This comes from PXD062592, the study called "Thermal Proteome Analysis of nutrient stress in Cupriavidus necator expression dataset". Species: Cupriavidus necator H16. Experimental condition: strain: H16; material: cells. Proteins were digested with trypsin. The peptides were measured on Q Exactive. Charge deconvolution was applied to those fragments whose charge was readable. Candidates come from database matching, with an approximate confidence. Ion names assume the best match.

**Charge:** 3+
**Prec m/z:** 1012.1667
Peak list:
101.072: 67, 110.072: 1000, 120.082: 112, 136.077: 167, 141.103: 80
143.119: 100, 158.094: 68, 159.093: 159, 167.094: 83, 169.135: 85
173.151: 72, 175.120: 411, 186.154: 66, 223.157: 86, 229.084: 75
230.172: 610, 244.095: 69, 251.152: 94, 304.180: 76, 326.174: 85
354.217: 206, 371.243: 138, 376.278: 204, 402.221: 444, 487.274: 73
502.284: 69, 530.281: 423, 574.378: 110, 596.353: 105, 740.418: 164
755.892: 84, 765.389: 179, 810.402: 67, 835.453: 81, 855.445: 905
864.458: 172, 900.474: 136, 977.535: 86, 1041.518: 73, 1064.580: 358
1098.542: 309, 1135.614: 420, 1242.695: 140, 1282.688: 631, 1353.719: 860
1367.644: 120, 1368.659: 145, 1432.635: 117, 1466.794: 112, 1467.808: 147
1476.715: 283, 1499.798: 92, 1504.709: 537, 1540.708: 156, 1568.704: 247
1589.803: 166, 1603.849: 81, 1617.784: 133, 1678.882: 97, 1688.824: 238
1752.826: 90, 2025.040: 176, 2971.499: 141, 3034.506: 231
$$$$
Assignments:
y1+ +R 175.120
y3+ +PV 371.243
y7+ 765.389
y8+ +V 864.458
y9+ +L 977.535
y10+ +S 1064.580
y11+ +A 1135.614
y12+ +F 1282.688
y13+ +A 1353.719
y14+ +L 1466.794
y15+ +H 1603.849
b2+ +[TMT6plex]-GD 402.221
b3+ +Q 530.281
b5+ +PL 740.418
b6+ +D 855.445
b7+ +W 1041.518
b8+ +G 1098.542
b12+ 1568.704
b14+ +LA 1752.826
y1-NH3+ 158.094
y3-NH3+ 354.217
b11-CH4SO+ 1367.644
b12-CH4SO+ 1504.709
b13-CH4SO+ 1617.784
b14-CH4SO+ 1688.824
a3+ 502.284
a12+ 1540.708
parent+ 3034.506
int HL-CO 223.157
int DQ 244.095
int HL 251.152
int PLD 326.174
imm. Q 101.072
imm. H 110.072
imm. F 120.082
imm. Y 136.077
imm. W 159.093
whole tag 230.172
b11-CH4SO+ isotope 1368.659
y14+ isotope 1467.808
Rank 1: [TMT6plex]-GDQPLDWGM[Oxidation]GEHLAFASLVSSGYPVR
Probability: 99%
Formula: C133[13C]4H205N34[15N]O41S
Error: -2.5 ppm
Matched intensity: 80%
Backbone bonds with an ion: 17 of 25
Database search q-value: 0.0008
Protein: 2-oxoglutarate dehydrogenase E1 component (odhA, Q59106)
Residues the ladder does not order: G1-D2, P4-L5, M9-E11, S20-Y23, P24-V25